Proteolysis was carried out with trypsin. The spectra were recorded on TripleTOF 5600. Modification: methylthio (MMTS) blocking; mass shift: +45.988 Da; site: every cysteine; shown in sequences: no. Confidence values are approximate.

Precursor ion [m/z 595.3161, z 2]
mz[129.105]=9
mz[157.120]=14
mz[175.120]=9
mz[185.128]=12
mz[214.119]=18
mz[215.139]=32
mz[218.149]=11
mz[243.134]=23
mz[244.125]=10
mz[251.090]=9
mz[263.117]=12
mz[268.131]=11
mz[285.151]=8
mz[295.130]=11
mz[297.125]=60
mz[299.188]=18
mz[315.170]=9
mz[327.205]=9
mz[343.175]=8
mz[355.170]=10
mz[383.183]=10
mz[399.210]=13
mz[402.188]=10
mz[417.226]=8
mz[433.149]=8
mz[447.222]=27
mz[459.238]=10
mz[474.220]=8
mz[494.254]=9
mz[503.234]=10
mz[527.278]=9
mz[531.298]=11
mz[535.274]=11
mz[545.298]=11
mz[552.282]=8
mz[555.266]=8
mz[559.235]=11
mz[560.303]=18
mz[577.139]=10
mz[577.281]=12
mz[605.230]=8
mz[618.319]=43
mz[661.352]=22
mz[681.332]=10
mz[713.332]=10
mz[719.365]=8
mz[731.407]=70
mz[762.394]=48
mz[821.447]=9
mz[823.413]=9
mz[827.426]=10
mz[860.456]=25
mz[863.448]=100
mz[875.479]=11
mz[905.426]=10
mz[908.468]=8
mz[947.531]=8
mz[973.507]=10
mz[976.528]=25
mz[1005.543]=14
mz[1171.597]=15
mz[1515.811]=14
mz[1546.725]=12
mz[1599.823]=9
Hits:
1. GGVITTTLGGDAK - 0.90
Mods: none | Precursor error: -14.6 ppm | Cleavages seen: 7 of 12 | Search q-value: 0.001 | Order taken from the database: G1-V3, G9-D11, A12-K13
Peak identities: 214.119 (b3) | 218.149 (y2) | 315.170 (y3-H2O) | 327.205 (b4) | 447.222 (y5) | 560.303 (y6) | 661.352 (y7) | 762.394 (y8) | 863.448 (y9) | 976.528 (y10)